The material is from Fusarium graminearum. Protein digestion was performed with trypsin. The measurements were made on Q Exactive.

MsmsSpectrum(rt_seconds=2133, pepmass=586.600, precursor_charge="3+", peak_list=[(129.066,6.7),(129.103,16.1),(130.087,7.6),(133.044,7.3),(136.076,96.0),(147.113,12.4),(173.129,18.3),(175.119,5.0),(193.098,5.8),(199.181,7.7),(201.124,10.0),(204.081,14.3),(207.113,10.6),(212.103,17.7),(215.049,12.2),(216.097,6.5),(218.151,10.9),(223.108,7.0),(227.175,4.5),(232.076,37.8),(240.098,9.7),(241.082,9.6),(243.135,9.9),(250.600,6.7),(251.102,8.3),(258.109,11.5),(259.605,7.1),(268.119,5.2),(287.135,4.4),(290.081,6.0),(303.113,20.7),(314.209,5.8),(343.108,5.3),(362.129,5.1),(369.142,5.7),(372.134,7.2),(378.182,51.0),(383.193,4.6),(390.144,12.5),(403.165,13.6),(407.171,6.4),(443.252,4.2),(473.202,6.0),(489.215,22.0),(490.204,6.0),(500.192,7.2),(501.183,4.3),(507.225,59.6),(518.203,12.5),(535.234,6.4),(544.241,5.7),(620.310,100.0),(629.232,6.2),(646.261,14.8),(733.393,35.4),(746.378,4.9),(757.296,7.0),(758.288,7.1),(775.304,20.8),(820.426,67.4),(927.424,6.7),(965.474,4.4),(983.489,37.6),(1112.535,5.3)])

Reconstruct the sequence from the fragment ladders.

Precursor m/z 586.600, charge 3+, neutral mass 1756.778 Da.

Starting from water plus a proton (19.018), the y series reads from the C-terminus:
y1 147.113: +128.095 = K
y2 218.151: +71.038 = A
y3 378.182: +160.031 = C(+57.02)
y4 507.225: +129.043 = E
y5 620.310: +113.085 = L/I
y6 733.393: +113.083 = L/I
y7 820.426: +87.033 = S
y8 983.489: +163.063 = Y
y9 1112.535: +129.046 = E
Difference between MH+ and the last y ion: 645.25 = residues left unassigned

b ladder, starting at 1.007 for a proton, read from the N-terminus:
b2 232.076: +231.069 = possibly A + C(+57.02) (order not shown)
b3 303.113: +71.037 = A
b4 390.144: +87.031 = S
b5 518.203: +128.059 = Q
b6 646.261: +128.058 = Q
b7 775.304: +129.043 = E

Reading, N- to C-terminus: <231.069>ASQQEYSLLEC(cam)AK (unresolved stretches are given as masses). I and L are not distinguished.

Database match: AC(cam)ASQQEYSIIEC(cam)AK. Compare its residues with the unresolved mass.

- AC(cam): calculated 231.068, observed 231.069
The peptide's calculated mass is 1756.776 Da.

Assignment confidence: near certain, 99%
Annotation: y(1)-H2O at 129.103, y(1)-NH3 at 130.087, Imm-C(cam) at 133.044, Imm-Y at 136.076, y(1) at 147.113, II-CO internal at 199.181, y(2)-NH3 at 201.124, a(2) at 204.081, SQ internal at 216.097, y(2) at 218.151, YS-CO internal at 223.108, II internal at 227.175, b(2) at 232.076, QE-H2O internal at 240.098, IE internal at 243.135, YS internal at 251.102, QE internal at 258.109, ASQ internal at 287.135, EC(cam) internal at 290.081, b(3) at 303.113, SII internal at 314.209, b(4)-H2O at 372.134, y(3) at 378.182, b(4) at 390.144, IEC(cam) internal at 403.165, SIIE internal at 443.252, SQQE internal at 473.202, y(4)-H2O at 489.215, b(5)-H2O at 500.192, y(4) at 507.225, b(5) at 518.203, y(5) at 620.310, b(6)-NH3 at 629.232, b(6) at 646.261, y(6) at 733.393, b(7)-H2O at 757.296, b(7) at 775.304, y(7) at 820.426, y(8)-H2O at 965.474, y(8) at 983.489, y(9) at 1112.535